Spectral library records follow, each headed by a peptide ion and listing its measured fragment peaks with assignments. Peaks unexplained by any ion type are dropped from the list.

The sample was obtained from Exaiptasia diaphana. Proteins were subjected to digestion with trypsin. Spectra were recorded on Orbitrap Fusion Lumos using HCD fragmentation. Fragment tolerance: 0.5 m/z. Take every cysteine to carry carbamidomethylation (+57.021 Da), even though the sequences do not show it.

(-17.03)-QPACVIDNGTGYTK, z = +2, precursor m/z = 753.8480
129.08=92 y1-H2O;
136.05=39 immonium Y;
147.10=36 y1;
209.15=21 b2;
230.17=22 y2-H2O;
248.23=24 y2;
252.19=24 a3;
411.26=24 y3;
412.23=45 a4;
440.22=53 b4;
441.22=18 b4 M+1;
468.28=31 y4;
511.31=26 a5;
539.32=22 b5;
626.36=23 y6;
740.39=40 y7;
855.44=71 y8;
856.39=32 y8 M+1;
968.51=100 y9;
969.49=50 y9 M+1;
1067.60=41 y10;
1068.63=23 y10 M+1
ID confidence: 0.99

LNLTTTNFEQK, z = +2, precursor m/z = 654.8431
120.14=23 immonium F;
129.19=56 y1-H2O;
147.13=22 y1;
200.18=34 a2;
211.15=25 b2-NH3;
228.20=87 b2;
258.18=19 y2-NH3;
386.24=20 y3-H2O;
414.26=52 a4;
525.33=27 b5-H2O;
598.32=16 y10 2+;
627.47=100 b6-NH3;
665.40=16 y5;
766.45=24 y6;
867.48=43 y7;
868.47=18 y7 M+1;
968.52=53 y8;
969.49=26 y8 M+1;
1081.58=27 y9;
1082.57=15 y9 M+1
ID confidence: 0.95

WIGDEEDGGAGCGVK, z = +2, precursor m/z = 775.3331
129.15=30 y1-H2O;
147.15=14 y1;
246.21=13 y2;
272.23=100 a2;
300.21=14 b2;
303.17=11 y3;
357.18=9 b3;
463.22=12 y4;
520.33=24 y5;
591.36=12 y6;
648.42=11 y7;
682.43=8 y14 2+;
705.44=43 y8;
706.44=15 y8 M+1;
730.36=8 b6;
820.40=24 y9;
821.45=11 y9 M+1;
949.44=21 y10;
950.41=9 y10 M+1;
1060.50=10 y11-H2O;
1078.55=19 y11;
1193.56=8 y12;
1250.57=75 y13;
1251.55=41 y13 M+1
ID confidence: 0.99

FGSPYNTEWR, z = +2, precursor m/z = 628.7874
136.11=30 immonium Y;
159.07=26 immonium W;
175.11=49 y1;
187.19=63 b2-H2O;
205.15=58 b2;
361.16=54 y2;
483.50=84 y7 2+;
573.37=30 y4-H2O;
591.37=40 y4;
705.36=100 y5;
706.39=54 y5 M+1;
868.43=77 y6;
869.46=46 y6 M+1;
965.54=92 y7;
966.50=54 y7 M+1;
1109.50=26 y9
ID confidence: 0.99

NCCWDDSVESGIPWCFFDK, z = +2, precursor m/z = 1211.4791
120.08=4 immonium F;
129.15=4 y1-H2O;
130.07=5 y1-NH3;
147.18=5 y1;
159.08=5 immonium W;
244.24=4 y2-H2O;
262.17=4 y2;
275.13=12 b2;
409.22=7 y3;
418.23=4 b3-NH3;
435.23=16 b3;
436.30=4 b3 M+1;
556.35=13 y4;
557.32=6 y4 M+1;
716.34=20 y5;
717.30=9 y5 M+1;
736.26=5 b5;
851.26=5 b6;
902.39=9 y6;
903.33=7 y6 M+1;
921.35=4 b7-NH3;
981.53=5 y7-H2O;
999.50=100 y7;
1000.46=48 y7 M+1;
1112.67=5 y8;
1169.56=7 y9;
1256.64=10 y10;
1257.68=4 y10 M+1;
1385.67=6 y11;
1386.73=4 y11 M+1
ID confidence: 0.99

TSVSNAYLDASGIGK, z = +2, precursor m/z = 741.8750
129.10=100 y1-H2O;
136.11=56 immonium Y;
147.13=43 y1;
161.05=26 a2;
171.10=38 b2-H2O;
189.16=33 b2;
204.18=41 y2;
270.20=52 b3-H2O;
357.24=34 b4-H2O;
374.38=33 y4;
444.27=25 y5-NH3;
461.33=51 y5;
472.24=25 b5-NH3;
532.35=53 y6;
542.42=25 b6-H2O;
647.47=60 y7;
760.48=59 y8;
761.44=26 y8 M+1;
923.53=80 y9;
924.53=34 y9 M+1;
994.54=44 y10;
995.54=29 y10 M+1;
1108.65=41 y11;
1195.66=69 y12;
1196.63=34 y12 M+1
ID confidence: 0.99